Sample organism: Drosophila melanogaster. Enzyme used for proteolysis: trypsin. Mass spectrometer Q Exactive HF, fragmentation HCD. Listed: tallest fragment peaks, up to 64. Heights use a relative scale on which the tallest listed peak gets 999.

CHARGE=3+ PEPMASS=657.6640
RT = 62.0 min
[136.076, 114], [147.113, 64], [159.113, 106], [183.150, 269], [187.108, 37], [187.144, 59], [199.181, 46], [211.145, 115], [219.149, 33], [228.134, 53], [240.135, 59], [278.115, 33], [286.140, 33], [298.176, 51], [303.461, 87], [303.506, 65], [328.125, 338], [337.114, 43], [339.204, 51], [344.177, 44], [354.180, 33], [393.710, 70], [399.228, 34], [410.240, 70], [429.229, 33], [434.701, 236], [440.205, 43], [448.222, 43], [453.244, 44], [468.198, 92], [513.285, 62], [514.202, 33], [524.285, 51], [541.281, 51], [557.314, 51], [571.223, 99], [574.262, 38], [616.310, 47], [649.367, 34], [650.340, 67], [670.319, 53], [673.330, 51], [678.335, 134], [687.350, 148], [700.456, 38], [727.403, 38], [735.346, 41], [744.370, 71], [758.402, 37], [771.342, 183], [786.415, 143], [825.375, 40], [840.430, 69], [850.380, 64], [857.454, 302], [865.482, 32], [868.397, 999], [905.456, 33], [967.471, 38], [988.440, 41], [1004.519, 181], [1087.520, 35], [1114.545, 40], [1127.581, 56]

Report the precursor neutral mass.
1969.970 Da [(m/z − 1.00728) × 3].

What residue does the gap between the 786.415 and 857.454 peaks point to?
The gap is 71.039, which matches alanine (A), residue mass 71.037.

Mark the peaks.
328.13: y3; 514.20: y4; 571.22: y5; 771.34: y7; 868.40: y8; 434.70: y8++; 967.47: y9; 1114.55: y10; 678.34: y13++; 448.22: b4; 616.31: b6; 687.35: b7; 786.42: b8; 857.45: b9; 1004.52: b10; 850.38: y8-H2O; 670.32: b7-NH3; 840.43: b9-NH3; 183.15: PI-CO internal; 211.15: PI internal; 240.14: PAA internal; 278.12: YN internal; 298.18: PIS internal; 339.20: PAAV internal; 354.18: NPAA internal; 410.24: PAAVA internal; 468.20: SGWH internal; 541.28: PISGW internal; 136.08: Imm-Y

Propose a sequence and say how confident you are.
IGYNPAAVAFVPISGWHGD
Confidence: confident, 99%

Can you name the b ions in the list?
b4, b6, b7, b8, b9 and b10.